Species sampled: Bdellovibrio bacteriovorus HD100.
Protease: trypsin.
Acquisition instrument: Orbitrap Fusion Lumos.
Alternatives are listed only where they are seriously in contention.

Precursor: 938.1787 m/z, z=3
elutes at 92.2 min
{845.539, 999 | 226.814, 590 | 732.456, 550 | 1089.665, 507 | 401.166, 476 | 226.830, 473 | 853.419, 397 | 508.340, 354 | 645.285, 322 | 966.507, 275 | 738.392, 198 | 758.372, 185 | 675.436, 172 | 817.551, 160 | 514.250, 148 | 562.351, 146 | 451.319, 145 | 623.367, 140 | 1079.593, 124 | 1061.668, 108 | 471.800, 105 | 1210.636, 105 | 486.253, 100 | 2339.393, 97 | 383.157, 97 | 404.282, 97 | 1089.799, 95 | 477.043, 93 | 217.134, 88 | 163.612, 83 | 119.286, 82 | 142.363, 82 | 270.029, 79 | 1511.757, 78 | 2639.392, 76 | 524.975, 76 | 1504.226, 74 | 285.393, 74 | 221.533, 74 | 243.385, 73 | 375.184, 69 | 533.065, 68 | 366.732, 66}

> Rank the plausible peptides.
- [TMTpro]-VGTIGLPFPSTDIMLIDDDGK[TMTpro] - 99%

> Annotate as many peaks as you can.
b6 845.539, b5 732.456, b8 1089.665, PSTD internal 401.166, y5 853.419, y2 508.340, PFPSTD internal 645.285, y6 966.507, y4 738.392, b4 675.436, a6 817.551, PSTDI internal 514.250, b3 562.351, y1 451.319, y3 623.367, y7 1079.593, a8 1061.668, y8 1210.636, b1 404.282